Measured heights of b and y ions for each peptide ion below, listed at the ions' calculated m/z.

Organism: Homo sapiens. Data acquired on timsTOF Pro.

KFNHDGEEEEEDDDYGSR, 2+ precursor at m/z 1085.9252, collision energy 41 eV
482.236; 0.61 <y4>
527.273; 0.34 <b4>
597.263; 0.14 <y5>
642.299; 0.21 <b5>
712.290; 0.27 <y6>
956.359; 0.24 <y8>
957.406; 0.19 <b8>
1085.402; 0.13 <y9>
1086.449; 1.00 <b9>
1214.444; 0.27 <y10>
1343.487; 0.06 <y11>
1459.561; 0.17 <b12>
1529.551; 0.11 <y13>

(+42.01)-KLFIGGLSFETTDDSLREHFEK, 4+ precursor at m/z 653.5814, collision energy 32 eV
276.155; 0.32 <y2>
423.224; 0.28 <y3>
429.758; 0.29 <b8^2+>
431.265; 0.24 <b3>
523.275; 0.66 <y8^2+>
544.349; 0.28 <b4>
560.283; 0.32 <y4>
580.788; 0.25 <y9^2+>
601.371; 0.14 <b5>
638.302; 0.42 <y10^2+>
658.392; 0.44 <b6>
688.826; 0.71 <y11^2+>
689.325; 0.64 <y5>
739.350; 1.00 <y12^2+>
771.476; 0.25 <b7>
803.871; 0.29 <y13^2+>
858.508; 0.29 <b8>
877.405; 0.22 <y14^2+>
920.921; 0.32 <y15^2+>
958.510; 0.13 <y7>
1160.569; 0.06 <y9>
1275.596; 0.13 <y10>

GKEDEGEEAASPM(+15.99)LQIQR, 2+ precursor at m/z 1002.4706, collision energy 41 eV
416.262; 0.80 <y3>
559.236; 0.15 <b5>
616.257; 0.80 <b6>
657.404; 0.55 <y5>
745.300; 0.30 <b7>
901.492; 1.00 <y7>
945.380; 0.75 <b9>
988.524; 0.52 <y8>
1103.449; 0.39 <b11>
1130.599; 0.55 <y10>